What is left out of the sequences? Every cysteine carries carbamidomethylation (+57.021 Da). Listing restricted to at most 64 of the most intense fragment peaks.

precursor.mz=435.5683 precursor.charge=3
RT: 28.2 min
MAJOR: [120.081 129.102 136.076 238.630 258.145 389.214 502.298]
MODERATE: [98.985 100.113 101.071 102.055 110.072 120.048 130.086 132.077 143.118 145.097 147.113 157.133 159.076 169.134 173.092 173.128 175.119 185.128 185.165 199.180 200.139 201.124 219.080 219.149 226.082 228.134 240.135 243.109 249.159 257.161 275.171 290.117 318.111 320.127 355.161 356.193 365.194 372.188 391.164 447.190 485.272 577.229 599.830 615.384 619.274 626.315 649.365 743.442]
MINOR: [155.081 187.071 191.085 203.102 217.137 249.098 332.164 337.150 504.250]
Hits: {"TAM[Oxidation]AIDAIINQK": "99%"}
PTMs: oxidation on M3 | Chemical formula: C55H97N15O19S | Share of listed intensity explained: 45% | Bond coverage: 10 of 11 | Protein: ATP synthase subunit alpha (atpA, B6EHT9) | Position in protein: 176-187 | Observed mass: 1303.683 Da | Stretches of unproven order: T1-A2
Assignments: 101.07 imm Q; 129.10 y1-H2O; 130.09 y1-NH3; 145.10 a2; 147.11 y1; 155.08 b2-H2O; 173.09 b2; 257.16 y2-H2O; 258.15 y2-NH3; 275.17 y2; 290.12 int(AM[Oxidation]A); 320.13 b3; 332.16 int(M[Oxidation]AI); 356.19 int(INQ); 372.19 y3-NH3; 389.21 y3; 391.16 b4; 447.19 int(M[Oxidation]AID); 485.27 y4-NH3; 502.30 y4; 504.25 b5; 615.38 y5; 619.27 b6; 626.32 b7-CH4SO

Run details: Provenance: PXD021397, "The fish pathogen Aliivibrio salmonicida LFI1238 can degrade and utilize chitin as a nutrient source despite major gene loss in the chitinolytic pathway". The sample derives from Aliivibrio salmonicida LFI1238. Recorded for this sample: strain: LFI1238; medium: minimal medium with 1% beta-chitin as sole carbon source; time: mid-exponential phase. The sample was digested using trypsin. The peptide ions were fragmented by HCD; the mass spectrometer was Q Exactive.